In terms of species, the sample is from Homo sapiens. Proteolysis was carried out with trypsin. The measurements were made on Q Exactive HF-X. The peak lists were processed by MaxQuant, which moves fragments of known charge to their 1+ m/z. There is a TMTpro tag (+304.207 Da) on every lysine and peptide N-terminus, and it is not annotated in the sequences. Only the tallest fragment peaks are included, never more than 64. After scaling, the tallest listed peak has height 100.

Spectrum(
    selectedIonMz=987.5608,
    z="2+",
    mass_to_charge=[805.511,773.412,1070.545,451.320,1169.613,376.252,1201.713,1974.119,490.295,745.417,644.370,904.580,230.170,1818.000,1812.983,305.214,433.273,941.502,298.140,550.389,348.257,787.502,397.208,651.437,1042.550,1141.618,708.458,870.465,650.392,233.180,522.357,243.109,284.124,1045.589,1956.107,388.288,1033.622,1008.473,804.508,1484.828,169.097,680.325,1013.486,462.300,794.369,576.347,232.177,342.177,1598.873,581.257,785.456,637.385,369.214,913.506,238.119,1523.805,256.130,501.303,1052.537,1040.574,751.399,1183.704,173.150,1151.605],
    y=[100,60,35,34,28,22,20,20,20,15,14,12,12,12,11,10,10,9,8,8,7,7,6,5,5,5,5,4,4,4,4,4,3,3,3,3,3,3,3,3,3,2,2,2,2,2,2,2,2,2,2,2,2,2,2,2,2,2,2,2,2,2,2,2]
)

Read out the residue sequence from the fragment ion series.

The precursor sits at m/z 987.5608 with charge 2+, so the neutral mass is 1973.107 Da.

From a start of water plus a proton (19.018), the y ions read from the C-terminal end:
y1 451.320: +432.302 = K(+304.21)
y2 550.389: +99.069 = V
y3 651.437: +101.048 = T
y4 708.458: +57.021 = G
y5 805.511: +97.053 = P
y6 904.580: +99.069 = V
y7 1033.622: +129.042 = E
y9 1201.713: +168.091 = possibly A + P (order not shown)
y? 1484.828: +283.115 = possibly P + W (order not shown)
y? 1598.873: +114.045 = possibly N, or G + G
Interval from the last y ion to the full peptide (MH+): 375.24 = A with the terminal +304.21

Start at 1.007 (a proton) and follow the b series from the N-terminus:
b1 376.252: +375.245 = A with the terminal +304.21
b2 433.273: +57.021 = G
b3 490.295: +57.022 = G
b5 644.370: +154.075 = possibly G + P (order not shown)
b6 773.412: +129.042 = E
b7 870.465: +97.053 = P
b8 941.502: +71.037 = A
b9 1070.545: +129.043 = E
b10 1169.613: +99.068 = V
b? 1523.805: +354.192 = a stretch that the mass alone does not identify
From the last b ion to the whole peptide (MH+, less water): 432.30 = K(+304.21)

That gives AGG[154.075]EPAEVPGTVK; these steps do not settle the rest.

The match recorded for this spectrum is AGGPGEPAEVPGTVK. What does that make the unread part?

154.075 Da is PG, whose residues add up to 154.074.
Total: 1973.108 Da calculated, 1973.107 Da from the precursor.

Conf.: confident
Ions assigned:
mz,ion
805.511,y5+
773.412,b6+
1070.545,b9+
451.320,y1+
1169.613,b10+
376.252,b1+
1201.713,y9+
1974.119,precursor+
490.295,b3+
745.417,a6+
644.370,b5+
904.580,y6+
305.214,intact tag
433.273,b2+
941.502,b8+
298.140,EPA internal
550.389,y2+
348.257,a1+
787.502,y5-H2O+
397.208,PAEV internal
651.437,y3+
1042.550,a9+
1141.618,a10+
708.458,y4+
870.465,b7+
284.124,PGE internal
1033.622,y7+
1484.828,y12+
169.097,PA internal
462.300,a3+
1598.873,y14+
581.257,PGEPAE internal
913.506,a8+
238.119,PGT-H2O internal
1523.805,b14+
256.130,PGT internal
1052.537,b9-H2O+
1183.704,y9-H2O+
1151.605,b10-H2O+